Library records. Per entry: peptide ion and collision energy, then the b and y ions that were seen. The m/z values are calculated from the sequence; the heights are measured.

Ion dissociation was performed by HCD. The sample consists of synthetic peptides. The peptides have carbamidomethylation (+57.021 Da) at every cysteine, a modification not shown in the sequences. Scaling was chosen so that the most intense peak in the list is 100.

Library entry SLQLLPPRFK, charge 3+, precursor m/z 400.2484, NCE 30
147.1128 [5][y1+] 201.1234 [15][b2+] 322.6976 [64][y5++] 329.1819 [7][b3+] 379.2396 [3][y6++] 442.2660 [3][b4+] 450.2823 [4][y3+] 499.8109 [1][y8++]
547.3351 [33][y4+] 644.3879 [100][y5+] 757.4719 [26][y6+] 870.5560 [2][y7+]

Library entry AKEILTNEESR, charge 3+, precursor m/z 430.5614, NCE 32
175.1190 [24][y1+] 200.1394 [24][b2+] 262.1510 [100][y2+] 317.6432 [1][y5++] 328.7025 [5][b6++] 329.1819 [29][b3+] 391.1936 [62][y3+] 442.2660 [51][b4+]
520.2361 [66][y4+] 555.3501 [24][b5+] 634.2791 [73][y5+] 656.3978 [5][b6+] 735.3268 [28][y6+] 770.4407 [3][b7+] 848.4108 [3][y7+]

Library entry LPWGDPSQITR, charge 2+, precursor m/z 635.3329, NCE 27
175.1190 [2][y1+] 211.1441 [12][b2+] 276.1666 [1][y2+] 351.2007 [1][y6++] 389.2507 [1][y3+] 397.2234 [5][b3+] 408.7141 [1][y7++] 454.2449 [2][b4+]
517.3093 [1][y4+] 530.2645 [9][y9++] 569.2719 [13][b5+] 578.7909 [100][y10++] 604.3413 [2][y5+] 701.3940 [47][y6+] 816.4210 [6][y7+] 873.4424 [32][y8+]
881.4152 [1][b8+] 994.4993 [1][b9+] 1059.5217 [32][y9+] 1156.5746 [3][y10+]

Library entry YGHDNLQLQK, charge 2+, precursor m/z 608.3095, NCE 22
147.1128 [10][y1+] 221.0921 [1][b2+] 275.1714 [8][y2+] 358.1510 [13][b3+] 388.2554 [8][y3+] 414.6854 [2][b7++] 471.2274 [4][b8++] 473.1779 [7][b4+]
498.2671 [100][y8++] 516.3140 [3][y4+] 526.7778 [21][y9++] 535.2567 [4][b9++] 587.2208 [2][b5+] 629.3981 [2][y5+] 700.3049 [5][b6+] 743.4410 [8][y6+]
828.3635 [9][b7+] 858.4680 [16][y7+] 941.4476 [10][b8+] 995.5269 [1][y8+] 1069.5061 [10][b9+]

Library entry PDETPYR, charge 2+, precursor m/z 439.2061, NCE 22
175.1190 [10][y1+] 213.0870 [48][b2+] 342.1296 [28][b3+] 435.2350 [64][y3+] 443.1772 [22][b4+] 536.2827 [38][y4+] 665.3253 [79][y5+] 780.3522 [100][y6+]

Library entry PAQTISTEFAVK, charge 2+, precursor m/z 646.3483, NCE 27
147.1128 [55][y1+] 169.0972 [54][b2+] 246.1812 [12][y2+] 297.1557 [66][b3+] 317.2183 [14][y3+] 398.2034 [28][b4+] 464.2867 [19][y4+] 511.2875 [25][b5+]
562.3033 [20][y10++] 593.3293 [11][y5+] 598.3195 [10][b6+] 694.3770 [19][y6+] 781.4091 [100][y7+] 828.4098 [10][b8+] 894.4931 [50][y8+] 995.5408 [68][y9+]
1123.5994 [32][y10+] 1194.6365 [53][y11+]

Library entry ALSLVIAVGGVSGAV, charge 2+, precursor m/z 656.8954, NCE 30
118.0863 [47][y1+] 185.1284 [43][b2+] 189.1234 [33][y2+] 272.1605 [37][b3+] 333.1768 [49][y4+] 385.2445 [46][b4+] 484.3130 [100][b5+] 546.2882 [67][y7+]
597.3970 [40][b6+] 645.3566 [24][y8+] 668.4341 [48][b7+] 716.3937 [30][y9+] 767.5026 [32][b8+] 881.5455 [22][b10+]

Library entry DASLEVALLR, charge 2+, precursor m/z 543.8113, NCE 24
175.1190 [8][y1+] 187.0713 [30][b2+] 274.1034 [34][b3+] 286.2000 [1][y5++] 288.2030 [12][y2+] 350.7213 [2][y6++] 387.1874 [9][b4+] 401.2871 [18][y3+]
407.2633 [5][y7++] 450.7793 [12][y8++] 472.3242 [45][y4+] 486.2979 [1][y9++] 516.2300 [15][b5+] 571.3926 [63][y5+] 615.2985 [5][b6+] 686.3356 [5][b7+]
700.4352 [100][y6+] 799.4196 [2][b8+] 813.5193 [32][y7+] 900.5513 [36][y8+] 912.5037 [1][b9+]